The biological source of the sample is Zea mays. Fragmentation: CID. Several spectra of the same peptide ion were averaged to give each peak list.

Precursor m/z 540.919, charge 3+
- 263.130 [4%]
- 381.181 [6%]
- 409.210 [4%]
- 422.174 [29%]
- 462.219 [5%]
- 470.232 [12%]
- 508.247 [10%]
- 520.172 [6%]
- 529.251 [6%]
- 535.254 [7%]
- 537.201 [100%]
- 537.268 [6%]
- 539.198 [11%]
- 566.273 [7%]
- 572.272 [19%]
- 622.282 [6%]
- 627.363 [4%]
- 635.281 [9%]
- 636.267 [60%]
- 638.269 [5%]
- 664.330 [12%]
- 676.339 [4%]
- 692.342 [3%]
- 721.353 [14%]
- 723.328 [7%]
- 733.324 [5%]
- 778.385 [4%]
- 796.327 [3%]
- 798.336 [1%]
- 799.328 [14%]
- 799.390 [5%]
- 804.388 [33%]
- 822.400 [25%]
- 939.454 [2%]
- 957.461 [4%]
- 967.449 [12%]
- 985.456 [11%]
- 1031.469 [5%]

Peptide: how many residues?
15 residues in total.

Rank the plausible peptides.
VGDHVGVGTYVN[+0.9840]SC[+57.0215]R
Conf.: 0.99

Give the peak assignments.
263.130 [int. YV], 422.174 [y3], 508.247 [b5], 520.172 [y4-NH3], 537.201 [y4], 635.281 [b13-NH3++], 636.267 [y5], 664.330 [b7], 721.353 [b8], 799.328 [y6], 804.388 [b9-H2O], 822.400 [b9], 957.461 [a10], 967.449 [b10-H2O], 985.456 [b10]